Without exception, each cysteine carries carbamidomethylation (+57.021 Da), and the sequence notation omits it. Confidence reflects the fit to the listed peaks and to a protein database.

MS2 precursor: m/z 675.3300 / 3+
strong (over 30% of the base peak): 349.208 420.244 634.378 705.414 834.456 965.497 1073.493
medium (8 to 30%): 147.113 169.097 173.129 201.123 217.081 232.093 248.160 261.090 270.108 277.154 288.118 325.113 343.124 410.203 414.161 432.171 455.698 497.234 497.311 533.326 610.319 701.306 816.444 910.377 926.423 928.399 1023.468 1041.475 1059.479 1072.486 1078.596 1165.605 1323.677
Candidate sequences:
#1 SGSEAPATGTSLMEATLATTK (90%)
PTMs: none; Monoisotopic mass: 2022.9780 Da; Precursor error: -4.8 ppm; Matched intensity: 81%; Organism: Sordaria macrospora; Neutral mass: 2022.968 Da
Peaks accounted for: {"y1": 147.113, "internal AP": 169.097, "internal SL-28": 173.129, "internal SL": 201.123, "internal SE": 217.081, "b3": 232.093, "y2": 248.160, "internal ME": 261.090, "internal SEA-18": 270.108, "internal SEA": 288.118, "b4-18": 343.124, "y3": 349.208, "b5-18": 414.161, "y4": 420.244, "b5": 432.171, "y5": 533.326, "y6": 634.378, "b8": 701.306, "y7": 705.414, "y8-18": 816.444, "y8": 834.456, "b11-18": 928.399, "y9": 965.497, "b12-18": 1041.475, "b12": 1059.479, "y10": 1078.596, "y11": 1165.605, "y13": 1323.677}

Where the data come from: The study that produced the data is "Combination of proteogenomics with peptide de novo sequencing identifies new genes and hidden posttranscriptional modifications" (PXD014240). Sample origin: Sordaria macrospora. The sample: strain: R19027 (wild type); genotype: wild type; genome: PRJNA391581; material: mycelium; time: 7 days; medium: BMM liquid medium; method: trypsin digestion, pH 8. Digested with trypsin.